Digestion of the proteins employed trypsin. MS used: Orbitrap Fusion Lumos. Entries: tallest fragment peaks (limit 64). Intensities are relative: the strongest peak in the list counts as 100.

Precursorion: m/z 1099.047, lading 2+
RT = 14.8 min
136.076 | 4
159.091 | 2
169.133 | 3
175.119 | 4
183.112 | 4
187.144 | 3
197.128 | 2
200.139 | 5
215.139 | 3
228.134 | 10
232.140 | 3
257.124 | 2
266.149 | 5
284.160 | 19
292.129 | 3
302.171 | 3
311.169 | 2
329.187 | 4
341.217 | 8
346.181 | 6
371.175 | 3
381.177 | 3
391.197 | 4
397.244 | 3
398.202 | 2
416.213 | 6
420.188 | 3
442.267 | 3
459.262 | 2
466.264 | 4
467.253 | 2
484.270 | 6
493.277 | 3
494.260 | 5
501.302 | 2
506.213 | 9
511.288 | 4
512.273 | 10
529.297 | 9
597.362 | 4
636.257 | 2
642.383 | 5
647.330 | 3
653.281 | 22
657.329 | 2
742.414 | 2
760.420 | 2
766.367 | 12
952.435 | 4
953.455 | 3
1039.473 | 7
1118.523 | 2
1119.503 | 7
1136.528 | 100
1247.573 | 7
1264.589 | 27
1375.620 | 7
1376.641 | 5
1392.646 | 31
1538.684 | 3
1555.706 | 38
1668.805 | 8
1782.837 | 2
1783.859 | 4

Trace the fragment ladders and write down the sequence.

Precursor: m/z 1099.047; charge: 2+; neutral mass: 2196.079 Da.

y series, reading in from the C-terminus, initial value water plus a proton (19.018):
y1 175.119: +156.101 = R
y2 232.140: +57.021 = G
y3 346.181: +114.041 = N
y4 506.213: +160.032 = C(+57.02)
y5 653.281: +147.068 = F
y6 766.367: +113.086 = L/I
y8 1039.473: +273.106 = tentatively C(+57.02) + L/I, or S + W, order unknown
y9 1136.528: +97.055 = P
y10 1264.589: +128.061 = Q
y11 1392.646: +128.057 = Q
y12 1555.706: +163.060 = Y
y13 1668.805: +113.099 = L/I
y14 1782.837: +114.032 = N
Last y ion to whole peptide (MH+): 414.25 = an unread stretch

b series from the N-terminal end, starting value H+ (1.007):
b 302.171: +301.164 = an unread stretch
b 529.297: +227.126 = tentatively A + R, or L/I + N, or Q + V, order unknown
b 642.383: +113.086 = L/I

Across the two ladders, b 302.171 to the complement of y 1782.837: 113.09 = L/I

From these steps alone: [301.164]LNLYQQP[273.106]LFC[Carbamidomethyl]NGR. Mass does not tell L from I, so L stands for either.

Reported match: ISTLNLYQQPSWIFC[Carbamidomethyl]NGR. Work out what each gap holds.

IST accounts for the 301.164 gap (calc. 301.164).
SW accounts for the 273.106 gap (calc. 273.111).
Peptide mass: 2196.079 Da (calculated).

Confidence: almost certain
What each peak is: 175.119 = y1 | 232.140 = y2 | 346.181 = y3 | 506.213 = y4 | 653.281 = y5 | 766.367 = y6 | 1039.473 = y8 | 1136.528 = y9 | 1264.589 = y10 | 1392.646 = y11 | 1555.706 = y12 | 1668.805 = y13 | 1782.837 = y14 | 302.171 = b3 | 529.297 = b5 | 642.383 = b6 | 636.257 = y5-NH3 | 1118.523 = y9-H2O | 1119.503 = y9-NH3 | 1375.620 = y11-NH3 | 1538.684 = y12-NH3 | 183.112 = b2-H2O | 284.160 = b3-H2O | 397.244 = b4-H2O | 511.288 = b5-H2O | 512.273 = b5-NH3 | 501.302 = a5 | 187.144 = internal TL-CO | 197.128 = internal TL-H2O | 200.139 = internal LN-CO | 215.139 = internal TL | 228.134 = internal LN | 257.124 = internal QQ | 292.129 = internal YQ | 341.217 = internal LNL | 391.197 = internal NLY | 416.213 = internal STLN | 420.188 = internal YQQ | 442.267 = internal TLNL | 136.076 = imm(Y) | 159.091 = imm(W)